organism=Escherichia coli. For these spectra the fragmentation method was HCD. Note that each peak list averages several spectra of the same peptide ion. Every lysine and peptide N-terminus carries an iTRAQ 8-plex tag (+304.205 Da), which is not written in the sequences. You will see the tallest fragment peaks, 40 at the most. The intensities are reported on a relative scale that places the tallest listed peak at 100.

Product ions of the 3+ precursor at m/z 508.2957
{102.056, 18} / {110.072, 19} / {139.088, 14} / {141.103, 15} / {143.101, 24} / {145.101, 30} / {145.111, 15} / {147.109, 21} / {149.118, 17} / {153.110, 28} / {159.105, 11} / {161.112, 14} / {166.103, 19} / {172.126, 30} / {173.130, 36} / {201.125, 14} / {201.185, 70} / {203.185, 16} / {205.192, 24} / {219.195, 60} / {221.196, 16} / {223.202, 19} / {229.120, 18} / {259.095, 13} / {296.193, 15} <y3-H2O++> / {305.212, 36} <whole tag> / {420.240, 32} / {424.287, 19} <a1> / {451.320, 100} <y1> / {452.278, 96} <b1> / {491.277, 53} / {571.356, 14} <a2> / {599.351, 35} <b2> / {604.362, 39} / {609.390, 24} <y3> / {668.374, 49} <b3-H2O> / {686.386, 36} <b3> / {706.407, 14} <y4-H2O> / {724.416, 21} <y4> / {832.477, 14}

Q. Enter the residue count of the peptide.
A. Peptide length = 8 residues.

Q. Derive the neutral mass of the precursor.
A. With 1.00728 as the proton mass, (m/z − 1.00728) × 3 = 1521.865 Da.

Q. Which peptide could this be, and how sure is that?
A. FFSIDGTK
P(correct): 99%
Competing matches: n/a

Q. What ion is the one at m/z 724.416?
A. The peak at m/z 724.416 belongs to y4, i.e. the last 4 residues (DGTK), charge 1+.

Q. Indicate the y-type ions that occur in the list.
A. y1, y3 and y4.